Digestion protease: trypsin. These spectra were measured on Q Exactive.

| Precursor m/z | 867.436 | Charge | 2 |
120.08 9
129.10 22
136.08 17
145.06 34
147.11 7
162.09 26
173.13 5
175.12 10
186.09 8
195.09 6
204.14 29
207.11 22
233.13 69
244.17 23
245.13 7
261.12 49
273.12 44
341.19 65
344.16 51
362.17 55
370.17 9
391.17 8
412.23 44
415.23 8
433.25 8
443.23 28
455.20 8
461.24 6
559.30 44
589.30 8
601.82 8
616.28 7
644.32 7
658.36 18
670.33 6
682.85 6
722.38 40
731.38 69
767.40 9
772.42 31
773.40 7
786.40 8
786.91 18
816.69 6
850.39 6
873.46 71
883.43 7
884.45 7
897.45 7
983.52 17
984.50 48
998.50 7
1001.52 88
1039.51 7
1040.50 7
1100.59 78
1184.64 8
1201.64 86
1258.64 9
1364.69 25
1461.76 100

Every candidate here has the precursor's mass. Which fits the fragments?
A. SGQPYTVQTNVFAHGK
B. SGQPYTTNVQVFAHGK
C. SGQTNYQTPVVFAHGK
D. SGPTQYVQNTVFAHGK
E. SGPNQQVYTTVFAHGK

Which one? A, SGQPYTVQTNVFAHGK.

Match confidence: 99%
Ion assignments:
mz,ion
1461.76,y13
1001.52,y9
1201.64,y11
1100.59,y10
873.46,y8
731.38,y13++
233.13,internal-PY-CO
341.19,y3
362.17,internal-PYT
344.16,internal-PYT-H2O
261.12,internal-PY
984.50,y9-NH3
412.23,y4
559.30,y5
273.12,b3
722.38,y13-H2O++
145.06,b2
772.42,y7
204.14,y2
1364.69,y12
129.10,y1-H2O
658.36,y6
786.91,y14-NH3++
983.52,y9-H2O
136.08,Y immonium
120.08,F immonium
370.17,b4
786.40,y14-H2O++
589.30,internal-PYTVQ
186.09,internal-GQ
616.28,b6-H2O
147.11,y1
245.13,a3
195.09,internal-HG
682.85,y12++
461.24,internal-PYTV